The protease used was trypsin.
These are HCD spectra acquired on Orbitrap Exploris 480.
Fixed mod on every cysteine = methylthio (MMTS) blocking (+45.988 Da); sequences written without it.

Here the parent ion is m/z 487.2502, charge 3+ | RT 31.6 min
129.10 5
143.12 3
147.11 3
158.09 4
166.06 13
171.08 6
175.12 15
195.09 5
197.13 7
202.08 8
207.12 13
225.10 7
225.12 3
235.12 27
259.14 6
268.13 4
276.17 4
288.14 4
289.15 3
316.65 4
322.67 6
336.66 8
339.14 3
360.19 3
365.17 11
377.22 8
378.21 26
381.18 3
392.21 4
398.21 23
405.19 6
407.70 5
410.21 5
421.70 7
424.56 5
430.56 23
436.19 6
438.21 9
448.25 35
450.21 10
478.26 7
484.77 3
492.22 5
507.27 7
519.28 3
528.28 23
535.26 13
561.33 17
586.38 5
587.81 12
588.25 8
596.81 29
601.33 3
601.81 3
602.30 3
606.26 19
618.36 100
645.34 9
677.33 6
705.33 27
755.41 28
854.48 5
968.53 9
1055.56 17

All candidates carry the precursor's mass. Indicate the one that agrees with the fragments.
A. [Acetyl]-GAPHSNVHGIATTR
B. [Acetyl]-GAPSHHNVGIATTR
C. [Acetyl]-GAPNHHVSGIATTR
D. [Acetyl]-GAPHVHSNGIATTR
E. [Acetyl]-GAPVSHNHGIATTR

Best fit: A
Matched fragment ions of the b and y series: 23 for A, 15 for B, 12 for C, 16 for D and 15 for E.

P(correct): 0.99
Fragment assignments:
y1-NH3 158.09
b2 171.08
y1 175.12
internal-HG 195.09
internal-SN 202.08
internal-PH-CO 207.12
internal-HS 225.10
internal-PH 235.12
y2-NH3 259.14
b3 268.13
y2 276.17
internal-HSN 339.14
y3-NH3 360.19
y3 377.22
y7 2+ 378.21
y11 3+ 398.21
b4 405.19
b8 2+ 421.70
y12 3+ 430.56
internal-PHSN 436.19
internal-HSNV 438.21
y4 448.25
b9 2+ 450.21
y9 2+ 484.77
b5 492.22
y10-H2O 2+ 519.28
y10 2+ 528.28
internal-PHSNV 535.26
y5 561.33
y11-H2O 2+ 587.81
b6-H2O 588.25
y11 2+ 596.81
y6-NH3 601.33
b6 606.26
y6 618.36
y12 2+ 645.34
a7 677.33
b7 705.33
y7 755.41
y8 854.48
y9 968.53
y10 1055.56